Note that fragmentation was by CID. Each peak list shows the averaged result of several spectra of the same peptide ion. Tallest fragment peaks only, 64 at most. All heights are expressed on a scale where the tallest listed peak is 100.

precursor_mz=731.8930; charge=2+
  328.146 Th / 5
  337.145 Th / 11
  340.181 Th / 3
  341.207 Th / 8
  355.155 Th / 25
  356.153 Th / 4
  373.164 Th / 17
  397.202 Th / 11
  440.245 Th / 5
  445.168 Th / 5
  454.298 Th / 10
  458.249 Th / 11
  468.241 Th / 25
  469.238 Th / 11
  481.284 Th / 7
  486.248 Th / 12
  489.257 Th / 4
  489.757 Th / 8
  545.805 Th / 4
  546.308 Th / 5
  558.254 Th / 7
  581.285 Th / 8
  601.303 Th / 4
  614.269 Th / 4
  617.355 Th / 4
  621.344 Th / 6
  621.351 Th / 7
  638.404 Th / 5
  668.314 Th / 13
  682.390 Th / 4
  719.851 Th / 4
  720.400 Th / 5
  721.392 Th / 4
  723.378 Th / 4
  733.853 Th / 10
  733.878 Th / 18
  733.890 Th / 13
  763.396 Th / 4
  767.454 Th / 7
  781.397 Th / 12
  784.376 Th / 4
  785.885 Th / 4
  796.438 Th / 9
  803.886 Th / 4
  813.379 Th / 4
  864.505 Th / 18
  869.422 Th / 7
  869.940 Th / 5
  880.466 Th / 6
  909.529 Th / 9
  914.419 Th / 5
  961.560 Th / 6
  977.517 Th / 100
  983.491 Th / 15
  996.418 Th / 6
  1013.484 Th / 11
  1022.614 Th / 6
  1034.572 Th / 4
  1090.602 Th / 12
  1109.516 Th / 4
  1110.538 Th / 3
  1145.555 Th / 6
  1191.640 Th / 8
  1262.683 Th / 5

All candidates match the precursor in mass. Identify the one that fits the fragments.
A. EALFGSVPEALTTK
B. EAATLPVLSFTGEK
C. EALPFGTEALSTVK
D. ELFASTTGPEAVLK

Option B.

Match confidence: confident, 99%
Fragment assignments: 355.155 (b4-H2O); 356.153 (b4-H2O isotope); 373.164 (b4); 458.249 (a5); 468.241 (b5-H2O); 469.238 (b5-H2O isotope); 486.248 (b5); 489.257 (y9++); 545.805 (y10++); 546.308 (y10++ isotope); 581.285 (y5); 668.314 (y6); 723.378 (p-NH3++); 763.396 (y7-H2O); 781.397 (y7); 880.466 (y8); 977.517 (y9); 1090.602 (y10); 1191.640 (y11); 1262.683 (y12)